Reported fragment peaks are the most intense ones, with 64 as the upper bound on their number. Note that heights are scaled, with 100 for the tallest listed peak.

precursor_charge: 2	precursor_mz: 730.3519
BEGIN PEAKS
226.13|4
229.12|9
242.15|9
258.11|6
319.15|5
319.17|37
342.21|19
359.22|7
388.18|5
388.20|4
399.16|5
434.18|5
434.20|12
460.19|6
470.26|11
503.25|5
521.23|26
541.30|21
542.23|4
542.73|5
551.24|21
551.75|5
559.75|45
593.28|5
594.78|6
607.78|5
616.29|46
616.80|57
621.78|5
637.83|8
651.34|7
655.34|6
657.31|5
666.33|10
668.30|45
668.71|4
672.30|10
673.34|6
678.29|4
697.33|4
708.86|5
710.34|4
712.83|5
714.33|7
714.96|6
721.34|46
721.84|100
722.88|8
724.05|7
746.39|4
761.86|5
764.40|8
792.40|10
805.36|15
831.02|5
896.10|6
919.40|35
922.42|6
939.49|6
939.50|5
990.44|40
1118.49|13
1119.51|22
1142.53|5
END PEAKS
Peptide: EVIQANHFSN(deam)GSR [confident, 99%]
Chemical formula: C61H94N20O22; Precursor mass error: +2.8 ppm; Intensity explained: 73%; Backbone bonds with an ion: 9 of 12; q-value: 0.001; Order taken from the database: E1-V2, G11-R13
Peak assignments: 229.12 (b2) | 242.15 (int(IQ)) | 319.17 (y3) | 342.21 (b3) | 388.20 (b7-NH3²⁺) | 434.20 (y4) | 470.26 (b4) | 521.23 (y5) | 541.30 (b5) | 551.24 (y10-NH3²⁺) | 559.75 (y10²⁺) | 607.78 (y11-NH3²⁺) | 616.29 (y11²⁺) | 616.80 (y11²⁺+i) | 655.34 (b6) | 657.31 (y12-NH3²⁺) | 668.30 (y6) | 721.34 (parent-H2O²⁺) | 721.84 (parent-NH3²⁺) | 764.40 (a7) | 792.40 (b7) | 805.36 (y7) | 919.40 (y8) | 990.44 (y9) | 1118.49 (y10)

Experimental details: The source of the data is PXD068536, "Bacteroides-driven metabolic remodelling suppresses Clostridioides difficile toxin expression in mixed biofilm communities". Sample species: Phocaeicola dorei CL02T00C15. The sample: strain: CL02T00C15; medium: SAB+ broth. Peptides were generated by digestion with trypsin. Instrument used: timsTOF Pro.